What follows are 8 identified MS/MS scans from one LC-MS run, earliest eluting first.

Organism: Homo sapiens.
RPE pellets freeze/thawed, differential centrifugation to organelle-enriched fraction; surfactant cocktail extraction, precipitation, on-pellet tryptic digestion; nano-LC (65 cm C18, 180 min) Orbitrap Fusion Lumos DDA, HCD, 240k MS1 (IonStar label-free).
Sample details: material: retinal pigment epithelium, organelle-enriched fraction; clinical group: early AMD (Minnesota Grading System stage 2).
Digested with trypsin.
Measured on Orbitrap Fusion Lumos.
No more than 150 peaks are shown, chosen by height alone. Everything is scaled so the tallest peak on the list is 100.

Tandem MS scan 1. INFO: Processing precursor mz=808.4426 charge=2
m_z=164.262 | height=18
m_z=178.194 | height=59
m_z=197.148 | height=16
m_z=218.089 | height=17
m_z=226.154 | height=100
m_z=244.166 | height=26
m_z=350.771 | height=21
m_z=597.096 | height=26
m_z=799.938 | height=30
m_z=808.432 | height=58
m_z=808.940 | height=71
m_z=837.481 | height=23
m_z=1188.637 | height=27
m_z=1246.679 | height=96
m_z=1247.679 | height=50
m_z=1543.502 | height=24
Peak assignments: 244.166 [y2 +PK] | 837.481 [y8] | 1246.679 [y12] | 1188.637 [b12] | 226.154 [y2-H2O] | 799.938 [p-NH3++] | 1247.679 [y12 isotope]
Top candidate: GSPKPSPQPSPKPSPK, probability 90%
Theoretical neutral mass: 1614.8730 Da; Intensity explained: 53%; Protein: Leiomodin-1 (LMOD1, P29536); Location: 507-522

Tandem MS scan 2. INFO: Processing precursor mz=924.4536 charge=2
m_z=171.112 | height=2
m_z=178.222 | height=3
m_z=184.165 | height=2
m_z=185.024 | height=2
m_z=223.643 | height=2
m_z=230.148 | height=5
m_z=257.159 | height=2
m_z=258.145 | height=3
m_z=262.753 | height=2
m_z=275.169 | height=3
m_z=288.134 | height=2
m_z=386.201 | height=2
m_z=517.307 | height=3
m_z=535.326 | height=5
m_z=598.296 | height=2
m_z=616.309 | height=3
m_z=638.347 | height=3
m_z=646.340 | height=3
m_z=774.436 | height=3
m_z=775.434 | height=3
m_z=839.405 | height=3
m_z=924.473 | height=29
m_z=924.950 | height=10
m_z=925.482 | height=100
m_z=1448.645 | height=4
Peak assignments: 275.169 [y2 +QK] | 517.307 [y4 +LE] | 646.340 [y5 +E] | 774.436 [y6 +K] | 1448.645 [y11] | 839.405 [y13++ +TK] | 171.112 [b2 +AV] | 257.159 [y2-H2O] | 258.145 [y2-NH3] | 386.201 [y3-H2O] | 230.148 [int TK]
Top candidate: AVTKDEDEWKELEQK, probability 90%
Theoretical neutral mass: 1846.8949 Da; Intensity explained: 16%; Protein: Protein CDV3 homolog (CDV3, Q9UKY7); Location: 77-91

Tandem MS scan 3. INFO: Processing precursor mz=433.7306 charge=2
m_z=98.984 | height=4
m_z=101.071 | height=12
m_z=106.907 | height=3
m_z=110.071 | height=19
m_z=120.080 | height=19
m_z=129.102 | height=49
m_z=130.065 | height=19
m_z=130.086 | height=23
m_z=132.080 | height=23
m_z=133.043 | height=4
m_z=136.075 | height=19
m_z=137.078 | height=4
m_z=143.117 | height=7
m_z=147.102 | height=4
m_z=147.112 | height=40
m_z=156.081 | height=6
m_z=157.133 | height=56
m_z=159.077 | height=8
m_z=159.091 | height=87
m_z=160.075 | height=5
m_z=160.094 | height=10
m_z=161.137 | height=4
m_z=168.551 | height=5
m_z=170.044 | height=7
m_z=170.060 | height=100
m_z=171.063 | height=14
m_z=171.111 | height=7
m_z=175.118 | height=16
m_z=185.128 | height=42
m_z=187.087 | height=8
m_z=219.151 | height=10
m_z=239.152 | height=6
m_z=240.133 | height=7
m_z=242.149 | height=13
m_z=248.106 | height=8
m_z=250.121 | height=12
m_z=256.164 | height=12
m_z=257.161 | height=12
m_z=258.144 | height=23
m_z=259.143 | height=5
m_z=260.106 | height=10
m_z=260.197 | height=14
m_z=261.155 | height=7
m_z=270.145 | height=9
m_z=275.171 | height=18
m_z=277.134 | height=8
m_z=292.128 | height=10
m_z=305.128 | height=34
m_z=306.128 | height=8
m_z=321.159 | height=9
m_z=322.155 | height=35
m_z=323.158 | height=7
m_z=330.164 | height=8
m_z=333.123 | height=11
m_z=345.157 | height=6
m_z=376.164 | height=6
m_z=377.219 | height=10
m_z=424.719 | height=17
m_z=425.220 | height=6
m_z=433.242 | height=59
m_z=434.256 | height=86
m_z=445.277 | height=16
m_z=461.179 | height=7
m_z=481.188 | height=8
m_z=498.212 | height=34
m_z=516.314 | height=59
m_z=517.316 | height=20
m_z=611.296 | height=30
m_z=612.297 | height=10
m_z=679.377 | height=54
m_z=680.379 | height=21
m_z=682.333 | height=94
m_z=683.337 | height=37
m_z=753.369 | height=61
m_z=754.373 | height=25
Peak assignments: 175.118 [y1 +R] | 498.212 [y3 +C(+57.02)Y] | 611.296 [y4 +L] | 682.333 [y5 +A] | 753.369 [y6 +A] | 185.128 [b2 +LA] | 256.164 [b3 +A] | 321.159 [y2-NH3] | 481.188 [y3-NH3] | 157.133 [a2] | 345.157 [int ALC(+57.02)] | 133.043 [imm. C(cam)] | 136.075 [imm. Y] | 137.078 [imm. Y isotope] | 612.297 [y4 isotope] | 683.337 [y5 isotope] | 754.373 [y6 isotope]
Top candidate: LAALC(+57.02)YR, probability 99%
Theoretical neutral mass: 865.4480 Da; Intensity explained: 29%

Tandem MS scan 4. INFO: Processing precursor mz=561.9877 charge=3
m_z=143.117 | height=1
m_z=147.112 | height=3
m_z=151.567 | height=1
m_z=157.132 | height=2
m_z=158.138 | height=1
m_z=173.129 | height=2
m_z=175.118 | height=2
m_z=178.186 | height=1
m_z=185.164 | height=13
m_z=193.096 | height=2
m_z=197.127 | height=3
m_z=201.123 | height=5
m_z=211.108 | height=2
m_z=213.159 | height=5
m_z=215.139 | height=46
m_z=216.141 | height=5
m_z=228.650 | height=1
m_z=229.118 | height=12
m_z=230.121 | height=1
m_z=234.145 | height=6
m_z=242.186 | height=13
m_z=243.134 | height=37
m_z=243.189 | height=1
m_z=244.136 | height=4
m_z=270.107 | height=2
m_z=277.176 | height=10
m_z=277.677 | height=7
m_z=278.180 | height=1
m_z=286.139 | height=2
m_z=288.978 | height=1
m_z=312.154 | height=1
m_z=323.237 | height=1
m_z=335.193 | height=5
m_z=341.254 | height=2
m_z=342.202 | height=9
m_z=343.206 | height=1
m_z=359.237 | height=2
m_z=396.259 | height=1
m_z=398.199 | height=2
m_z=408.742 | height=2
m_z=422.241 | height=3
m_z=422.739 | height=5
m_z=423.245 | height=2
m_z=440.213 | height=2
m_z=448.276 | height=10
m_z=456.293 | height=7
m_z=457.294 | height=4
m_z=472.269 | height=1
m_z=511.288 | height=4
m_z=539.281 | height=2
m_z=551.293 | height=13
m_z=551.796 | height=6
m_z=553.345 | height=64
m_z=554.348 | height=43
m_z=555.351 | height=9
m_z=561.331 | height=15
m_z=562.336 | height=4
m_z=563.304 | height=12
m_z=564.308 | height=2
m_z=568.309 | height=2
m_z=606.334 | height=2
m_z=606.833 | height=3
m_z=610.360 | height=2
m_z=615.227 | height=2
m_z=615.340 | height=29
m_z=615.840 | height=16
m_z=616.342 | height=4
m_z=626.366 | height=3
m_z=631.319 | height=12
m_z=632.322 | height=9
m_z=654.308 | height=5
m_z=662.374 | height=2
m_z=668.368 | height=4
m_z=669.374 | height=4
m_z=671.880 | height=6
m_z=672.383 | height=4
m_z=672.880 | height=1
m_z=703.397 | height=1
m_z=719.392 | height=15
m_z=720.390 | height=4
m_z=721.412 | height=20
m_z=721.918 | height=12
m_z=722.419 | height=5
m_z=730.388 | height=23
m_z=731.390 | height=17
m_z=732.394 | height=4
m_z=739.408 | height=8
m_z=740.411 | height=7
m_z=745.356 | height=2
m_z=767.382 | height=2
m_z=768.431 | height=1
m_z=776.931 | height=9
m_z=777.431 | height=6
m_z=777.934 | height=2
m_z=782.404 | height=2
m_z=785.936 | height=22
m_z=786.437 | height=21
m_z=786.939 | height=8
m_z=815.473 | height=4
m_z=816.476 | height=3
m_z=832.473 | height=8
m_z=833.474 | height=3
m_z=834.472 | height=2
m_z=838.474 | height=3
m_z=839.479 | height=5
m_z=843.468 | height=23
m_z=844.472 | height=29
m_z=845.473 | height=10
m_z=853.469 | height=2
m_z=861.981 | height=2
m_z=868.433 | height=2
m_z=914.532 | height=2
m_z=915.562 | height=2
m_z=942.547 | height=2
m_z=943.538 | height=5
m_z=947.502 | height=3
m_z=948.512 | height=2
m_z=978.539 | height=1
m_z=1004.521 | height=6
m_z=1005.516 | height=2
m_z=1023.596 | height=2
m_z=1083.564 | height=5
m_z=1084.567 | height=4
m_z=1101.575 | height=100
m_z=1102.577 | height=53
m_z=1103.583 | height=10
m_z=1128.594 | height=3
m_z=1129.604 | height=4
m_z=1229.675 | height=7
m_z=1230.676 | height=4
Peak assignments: 147.112 [y1 +K] | 234.145 [y2 +S] | 335.193 [y3 +T] | 448.276 [y4 +L] | 662.374 [y6 +VD] | 719.392 [y7 +G] | 832.473 [y8 +L] | 947.502 [y9 +D] | 1004.521 [y10 +G] | 1101.575 [y11 +P] | 551.293 [y11++] | 1229.675 [y12 +K] | 615.340 [y12++] | 671.880 [y13++ +I] | 721.412 [y14++ +V] | 785.936 [y15++ +E] | 243.134 [b2 +IE] | 342.202 [b3 +V] | 1083.564 [y11-H2O] | 606.334 [y12-H2O++] | 606.833 [y12-NH3++] | 776.931 [y15-H2O++] | 215.139 [a2] | 185.164 [int VI-CO] | 201.123 [int EV-CO] | 211.108 [int EV-H2O] | 213.159 [int VI] | 229.118 [int EV] | 242.186 [int IK] | 270.107 [int PGD] | 286.139 [int GDL] | 341.254 [int VIK] | 396.259 [int IKPG] | 440.213 [int PGDLG] | 539.281 [int PGDLGV] | 216.141 [a2 isotope] | 230.121 [int EV isotope] | 243.189 [int IK isotope] | 244.136 [b2 isotope] | 343.206 [b3 isotope] | 551.796 [y11++ isotope] | 615.840 [y12++ isotope] | 616.342 [y12++ 2nd isotope] | 672.383 [y13++ isotope] | 672.880 [y13++ 2nd isotope] | 720.390 [y7 isotope] | 721.918 [y14++ isotope] | 722.419 [y14++ 2nd isotope] | 777.431 [y15-H2O++ isotope] | 777.934 [y15-H2O++ 2nd isotope] | 786.437 [y15++ isotope] | 786.939 [y15++ 2nd isotope] | 833.474 [y8 isotope] | 834.472 [y8 2nd isotope] | 948.512 [y9 isotope] | 1005.516 [y10 isotope] | 1084.567 [y11-H2O isotope] | 1102.577 [y11 isotope] | 1103.583 [y11 2nd isotope] | 1230.676 [y12 isotope]
Top candidate: IEVIKPGDLGVDLTSK, probability 99%
Theoretical neutral mass: 1682.9455 Da; Intensity explained: 59%; Protein: Electron transfer flavoprotein subunit beta (ETFB, P38117); Location: 206-221

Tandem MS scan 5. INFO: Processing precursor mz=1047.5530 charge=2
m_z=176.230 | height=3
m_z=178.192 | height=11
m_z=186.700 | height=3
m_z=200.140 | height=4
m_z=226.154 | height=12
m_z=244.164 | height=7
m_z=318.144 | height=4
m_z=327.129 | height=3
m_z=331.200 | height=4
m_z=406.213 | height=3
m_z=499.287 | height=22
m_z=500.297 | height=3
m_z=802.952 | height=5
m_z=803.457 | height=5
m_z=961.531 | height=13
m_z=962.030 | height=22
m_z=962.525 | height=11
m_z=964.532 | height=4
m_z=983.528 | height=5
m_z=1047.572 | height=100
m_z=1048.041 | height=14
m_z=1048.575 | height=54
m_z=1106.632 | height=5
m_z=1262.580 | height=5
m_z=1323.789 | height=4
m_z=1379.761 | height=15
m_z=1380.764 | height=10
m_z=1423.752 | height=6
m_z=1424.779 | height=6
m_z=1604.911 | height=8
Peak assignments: 244.164 [y2 +PK] | 331.200 [y3 +S] | 499.287 [y5 +PA] | 983.528 [y9] | 1379.761 [y13] | 1604.911 [y15 +PK] | 802.952 [y15++] | 961.531 [y18++ +PGY] | 327.129 [b4] | 226.154 [y2-H2O] | 318.144 [int PGY] | 803.457 [y15++ isotope] | 962.030 [y18++ isotope] | 962.525 [y18++ 2nd isotope] | 1380.764 [y13 isotope]
Top candidate: GDPGYPKPISVWQGIPASPK, probability 90%
Theoretical neutral mass: 2093.0946 Da; Intensity explained: 39%; Protein: Matrix metalloproteinase-15 (MMP15, P51511); Location: 496-515

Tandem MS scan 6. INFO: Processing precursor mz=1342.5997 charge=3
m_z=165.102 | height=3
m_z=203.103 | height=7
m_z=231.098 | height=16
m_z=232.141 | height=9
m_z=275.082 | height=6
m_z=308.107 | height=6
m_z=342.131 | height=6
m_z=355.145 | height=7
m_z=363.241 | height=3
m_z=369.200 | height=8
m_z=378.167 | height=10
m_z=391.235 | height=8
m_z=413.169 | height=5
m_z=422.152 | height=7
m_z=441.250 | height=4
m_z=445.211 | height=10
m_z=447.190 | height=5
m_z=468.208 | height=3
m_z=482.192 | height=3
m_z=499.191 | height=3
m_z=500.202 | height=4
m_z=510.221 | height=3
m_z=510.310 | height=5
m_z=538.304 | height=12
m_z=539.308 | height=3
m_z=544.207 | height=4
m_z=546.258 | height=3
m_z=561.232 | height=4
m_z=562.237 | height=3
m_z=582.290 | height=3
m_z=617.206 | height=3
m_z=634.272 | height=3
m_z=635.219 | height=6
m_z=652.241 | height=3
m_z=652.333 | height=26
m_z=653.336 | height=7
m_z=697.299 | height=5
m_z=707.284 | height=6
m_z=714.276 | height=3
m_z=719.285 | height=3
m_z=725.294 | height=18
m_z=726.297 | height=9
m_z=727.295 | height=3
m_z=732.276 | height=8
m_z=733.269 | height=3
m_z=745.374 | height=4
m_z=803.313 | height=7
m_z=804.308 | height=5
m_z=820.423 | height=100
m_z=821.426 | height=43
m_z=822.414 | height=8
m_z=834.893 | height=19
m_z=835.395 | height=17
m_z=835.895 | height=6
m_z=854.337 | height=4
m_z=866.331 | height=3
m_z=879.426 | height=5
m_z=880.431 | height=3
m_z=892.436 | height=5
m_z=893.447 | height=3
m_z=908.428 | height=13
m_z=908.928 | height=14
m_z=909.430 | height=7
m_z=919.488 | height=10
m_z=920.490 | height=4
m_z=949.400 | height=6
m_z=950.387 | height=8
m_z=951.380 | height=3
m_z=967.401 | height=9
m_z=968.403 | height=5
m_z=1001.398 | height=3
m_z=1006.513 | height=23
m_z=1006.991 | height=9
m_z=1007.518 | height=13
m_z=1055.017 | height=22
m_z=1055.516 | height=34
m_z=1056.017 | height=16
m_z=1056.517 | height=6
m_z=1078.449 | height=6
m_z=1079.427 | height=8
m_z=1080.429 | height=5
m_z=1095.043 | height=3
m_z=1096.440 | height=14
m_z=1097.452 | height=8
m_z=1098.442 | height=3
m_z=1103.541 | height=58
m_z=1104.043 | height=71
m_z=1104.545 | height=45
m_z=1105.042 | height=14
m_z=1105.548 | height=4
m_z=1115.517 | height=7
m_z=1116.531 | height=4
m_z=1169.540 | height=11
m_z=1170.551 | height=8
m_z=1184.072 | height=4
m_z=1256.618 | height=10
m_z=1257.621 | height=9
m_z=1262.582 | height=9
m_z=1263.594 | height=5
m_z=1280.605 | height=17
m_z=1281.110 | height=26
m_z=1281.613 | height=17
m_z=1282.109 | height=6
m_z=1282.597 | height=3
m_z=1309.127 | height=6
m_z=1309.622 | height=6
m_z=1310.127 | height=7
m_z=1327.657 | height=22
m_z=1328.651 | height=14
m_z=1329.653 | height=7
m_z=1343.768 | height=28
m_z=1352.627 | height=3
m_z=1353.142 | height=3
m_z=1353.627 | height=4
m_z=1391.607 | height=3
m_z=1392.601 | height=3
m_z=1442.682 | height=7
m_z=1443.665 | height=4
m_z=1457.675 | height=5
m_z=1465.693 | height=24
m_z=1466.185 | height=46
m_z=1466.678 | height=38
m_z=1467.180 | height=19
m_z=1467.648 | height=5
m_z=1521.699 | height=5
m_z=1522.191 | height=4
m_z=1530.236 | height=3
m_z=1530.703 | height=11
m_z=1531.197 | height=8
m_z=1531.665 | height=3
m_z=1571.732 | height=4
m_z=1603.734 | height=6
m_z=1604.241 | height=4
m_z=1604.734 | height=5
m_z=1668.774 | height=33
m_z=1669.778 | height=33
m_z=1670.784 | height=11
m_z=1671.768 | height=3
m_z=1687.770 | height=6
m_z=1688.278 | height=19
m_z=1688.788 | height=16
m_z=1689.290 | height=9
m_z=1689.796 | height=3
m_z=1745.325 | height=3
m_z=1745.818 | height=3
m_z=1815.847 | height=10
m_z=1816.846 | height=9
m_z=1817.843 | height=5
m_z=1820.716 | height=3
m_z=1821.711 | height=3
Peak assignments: 232.141 [y2 +GR] | 369.200 [y3 +H] | 652.333 [y5 +PW] | 820.423 [y7 +PA] | 919.488 [y8 +V] | 1006.513 [y9 +S] | 1256.618 [y11 +SY] | 1327.657 [y12 +A] | 1442.682 [y13 +D] | 1571.732 [y14 +E] | 1668.774 [y15 +P] | 834.893 [y15++] | 1815.847 [y16 +F] | 908.428 [y16++] | 1055.017 [y19++ +PPV] | 1103.541 [y20++ +P] | 1280.605 [y23++ +PPC(+57.02)] | 1309.127 [y24++ +G] | 1352.627 [y25++ +S] | 1465.693 [y27++ +PE] | 1603.734 [y29++ +FE] | 1687.770 [y31++ +PA] | 231.098 [b2 +TE] | 378.167 [b3 +F] | 652.241 [b5 +C(+57.02)N] | 967.401 [b8 +PAF] | 1096.440 [b9 +E] | 1820.716 [b16] | 1521.699 [y28-NH3++] | 635.219 [b5-NH3] | 803.313 [b7-NH3] | 1079.427 [b9-NH3] | 203.103 [a2] | 275.082 [int C(+57.02)N] | 308.107 [int FC(+57.02)] | 342.131 [int PED] | 355.145 [int PPC(+57.02)] | 391.235 [int PPPV] | 413.169 [int PEDA] | 422.152 [int FC(+57.02)N] | 441.250 [int PPVF] | 445.211 [int PAFE] | 468.208 [int PESGP] | 500.202 [int PEDAS] | 538.304 [int PPPVF] | 539.308 [int PPPVF isotope] | 653.336 [y5 isotope] | 821.426 [y7 isotope] | 835.395 [y15++ isotope] | 835.895 [y15++ 2nd isotope] | 908.928 [y16++ isotope] | 909.430 [y16++ 2nd isotope] | 920.490 [y8 isotope] | 968.403 [b8 isotope] | 1007.518 [y9 isotope] | 1055.516 [y19++ isotope] | 1056.017 [y19++ 2nd isotope] | 1056.517 [y19++ 3rd isotope] | 1080.429 [b9-NH3 isotope] | 1097.452 [b9 isotope] | 1104.043 [y20++ isotope] | 1104.545 [y20++ 2nd isotope] | 1105.042 [y20++ 3rd isotope] | 1257.621 [y11 isotope] | 1281.110 [y23++ isotope] | 1281.613 [y23++ 2nd isotope] | 1282.109 [y23++ 3rd isotope] | 1309.622 [y24++ isotope] | 1310.127 [y24++ 2nd isotope] | 1328.651 [y12 isotope] | 1329.653 [y12 2nd isotope] | 1466.185 [y27++ isotope] | 1466.678 [y27++ 2nd isotope] | 1467.180 [y27++ 3rd isotope] | 1522.191 [y28-NH3++ isotope] | 1604.241 [y29++ isotope] | 1604.734 [y29++ 2nd isotope] | 1669.778 [y15 isotope] | 1670.784 [y15 2nd isotope] | 1688.278 [y31++ isotope] | 1688.788 [y31++ 2nd isotope] | 1689.290 [y31++ 3rd isotope] | 1816.846 [y16 isotope] | 1817.843 [y16 2nd isotope] | 1821.711 [b16 isotope]
Top candidate: TEFC(+57.02)NPAFEPESGPPC(+57.02)PPPVFPEDASYSVPAPWHGR, probability 99%
Theoretical neutral mass: 4024.7825 Da; Intensity explained: 79%; Protein: Membrane frizzled-related protein (MFRP, Q9BY79); Location: 19-54

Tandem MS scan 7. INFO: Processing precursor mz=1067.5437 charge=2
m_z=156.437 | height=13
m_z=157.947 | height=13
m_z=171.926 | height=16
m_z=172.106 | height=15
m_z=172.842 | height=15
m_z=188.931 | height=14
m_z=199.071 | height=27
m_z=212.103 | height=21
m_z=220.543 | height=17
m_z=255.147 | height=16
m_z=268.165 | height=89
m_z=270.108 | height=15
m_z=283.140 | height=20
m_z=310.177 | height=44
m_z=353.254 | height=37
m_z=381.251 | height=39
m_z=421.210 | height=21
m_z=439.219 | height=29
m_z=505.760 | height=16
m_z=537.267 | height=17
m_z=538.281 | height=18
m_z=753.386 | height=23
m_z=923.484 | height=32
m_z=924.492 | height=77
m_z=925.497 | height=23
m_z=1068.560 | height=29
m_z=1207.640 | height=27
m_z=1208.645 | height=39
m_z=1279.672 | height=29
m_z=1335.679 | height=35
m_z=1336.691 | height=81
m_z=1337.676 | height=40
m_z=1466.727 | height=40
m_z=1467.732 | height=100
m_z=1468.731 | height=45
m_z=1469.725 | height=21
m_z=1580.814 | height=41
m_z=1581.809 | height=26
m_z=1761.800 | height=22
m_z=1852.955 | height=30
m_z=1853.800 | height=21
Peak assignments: 310.177 [y2 +YK] | 439.219 [y3 +E] | 538.281 [y4 +V] | 923.484 [y8] | 1207.640 [y11 +GNL] | 1335.679 [y13 +GA] | 1466.727 [y14 +M] | 421.210 [y3-H2O] | 199.071 [b2-H2O] | 270.108 [b3-H2O] | 537.267 [b6-H2O] | 1337.676 [b15-H2O] | 268.165 [int PGL] | 381.251 [int PGLI] | 1208.645 [y11 isotope]
Top candidate: DTAPGLIMGAGNLGSQLVEYK, probability 90%
Theoretical neutral mass: 2133.0776 Da; Intensity explained: 40%; Protein: VPS10 domain-containing receptor SorCS2 (SORCS2, Q96PQ0); Location: 521-541

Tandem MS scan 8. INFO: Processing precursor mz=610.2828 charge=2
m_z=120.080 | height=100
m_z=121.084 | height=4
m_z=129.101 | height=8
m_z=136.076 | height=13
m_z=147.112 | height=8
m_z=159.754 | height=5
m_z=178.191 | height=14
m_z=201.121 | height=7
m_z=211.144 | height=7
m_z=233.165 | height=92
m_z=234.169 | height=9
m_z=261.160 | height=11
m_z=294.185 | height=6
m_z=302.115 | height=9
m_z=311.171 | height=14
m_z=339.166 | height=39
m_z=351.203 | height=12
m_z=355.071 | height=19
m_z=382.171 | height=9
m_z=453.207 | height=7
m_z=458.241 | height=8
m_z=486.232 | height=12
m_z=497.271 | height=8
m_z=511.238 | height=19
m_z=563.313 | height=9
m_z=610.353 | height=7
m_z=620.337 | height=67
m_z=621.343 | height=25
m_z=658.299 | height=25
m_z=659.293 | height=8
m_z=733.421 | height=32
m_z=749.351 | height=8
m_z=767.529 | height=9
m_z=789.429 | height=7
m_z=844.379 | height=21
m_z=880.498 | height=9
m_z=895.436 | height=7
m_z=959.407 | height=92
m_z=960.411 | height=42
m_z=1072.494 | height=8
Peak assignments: 147.112 [y1 +K] | 294.185 [y2 +F] | 351.203 [y3 +G] | 511.238 [y4 +C(+57.02)] | 658.299 [y5 +F] | 844.379 [y6 +W] | 959.407 [y7 +D] | 1072.494 [y8 +I] | 261.160 [b2 +FI] | 129.101 [y1-H2O] | 233.165 [a2] | 302.115 [int DW] | 120.080 [imm. F] | 121.084 [imm. F isotope] | 234.169 [a2 isotope] | 960.411 [y7 isotope]
Top candidate: FIDWFC(+57.02)GFK, probability 99%
Theoretical neutral mass: 1218.5532 Da; Intensity explained: 57%; Protein: Sodium/myo-inositol cotransporter (SLC5A3, P53794); Location: 657-665